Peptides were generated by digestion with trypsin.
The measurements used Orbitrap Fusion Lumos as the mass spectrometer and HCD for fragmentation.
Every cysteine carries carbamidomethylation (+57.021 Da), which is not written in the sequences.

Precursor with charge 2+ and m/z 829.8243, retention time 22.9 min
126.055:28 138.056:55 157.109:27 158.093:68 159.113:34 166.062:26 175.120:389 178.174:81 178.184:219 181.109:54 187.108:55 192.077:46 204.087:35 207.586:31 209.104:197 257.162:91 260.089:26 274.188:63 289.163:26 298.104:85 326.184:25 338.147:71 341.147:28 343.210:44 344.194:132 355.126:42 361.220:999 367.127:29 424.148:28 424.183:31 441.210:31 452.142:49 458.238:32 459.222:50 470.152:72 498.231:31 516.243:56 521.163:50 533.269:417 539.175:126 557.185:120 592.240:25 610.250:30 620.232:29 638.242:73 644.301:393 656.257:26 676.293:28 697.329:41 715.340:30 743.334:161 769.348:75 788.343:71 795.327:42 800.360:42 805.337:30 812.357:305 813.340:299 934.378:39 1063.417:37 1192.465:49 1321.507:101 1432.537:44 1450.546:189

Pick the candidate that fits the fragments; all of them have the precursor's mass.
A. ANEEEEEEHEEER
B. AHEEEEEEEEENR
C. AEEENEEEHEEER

Option B. The number of matched b and y ions is 1 for A, 11 for B and 1 for C.

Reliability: very likely, 90%
Marked peaks: 175.120 y1+, 289.163 y2+, 676.293 y5+, 805.337 y6+, 934.378 y7+, 1063.417 y8+, 1192.465 y9+, 1321.507 y10+, 1450.546 y11+, 209.104 b2+, 338.147 b3+, 157.109 y1-H2O+, 158.093 y1-NH3+, 1432.537 y11-H2O+, 181.109 a2+